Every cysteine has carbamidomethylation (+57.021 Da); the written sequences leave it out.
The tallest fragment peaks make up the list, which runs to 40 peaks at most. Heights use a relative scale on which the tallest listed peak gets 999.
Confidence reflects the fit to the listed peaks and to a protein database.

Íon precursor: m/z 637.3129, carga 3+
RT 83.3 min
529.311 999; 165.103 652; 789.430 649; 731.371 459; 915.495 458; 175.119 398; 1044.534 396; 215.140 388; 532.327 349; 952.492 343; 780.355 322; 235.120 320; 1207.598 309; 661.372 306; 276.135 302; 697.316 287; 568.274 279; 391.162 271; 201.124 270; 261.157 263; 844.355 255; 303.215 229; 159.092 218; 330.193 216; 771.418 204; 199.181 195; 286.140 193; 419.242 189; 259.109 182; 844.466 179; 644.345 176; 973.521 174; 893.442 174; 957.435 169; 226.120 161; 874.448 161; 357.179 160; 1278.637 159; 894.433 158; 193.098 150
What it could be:
1. FQDLGAAYEALSDPEKR (prob. 99%)
PTMs: none
Formula: C84H128N22O29
Calculated monoisotopic mass: 1908.9218 Da
Share of listed intensity explained: 40%
Cleavages seen: 11 of 16
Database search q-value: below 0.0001
Interpreted peaks: 175.119 = y1; 259.109 = b2-NH3; 276.135 = b2; 286.140 = internal DLG; 303.215 = y2; 357.179 = internal QDL; 391.162 = b3; 529.311 = y4; 644.345 = y5; 731.371 = y6; 915.495 = y8; 1044.534 = y9; 1207.598 = y10; 1278.637 = y11

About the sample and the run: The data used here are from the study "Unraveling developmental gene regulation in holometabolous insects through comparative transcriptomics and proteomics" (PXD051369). The sample under study is from Bombyx mori. Recorded for this sample: material: whole animal; time: pupa, day 3 post-pupation; stage: pupa. The protease here was trypsin. Instrument used: Orbitrap Exploris 480. Fragmentation used: HCD.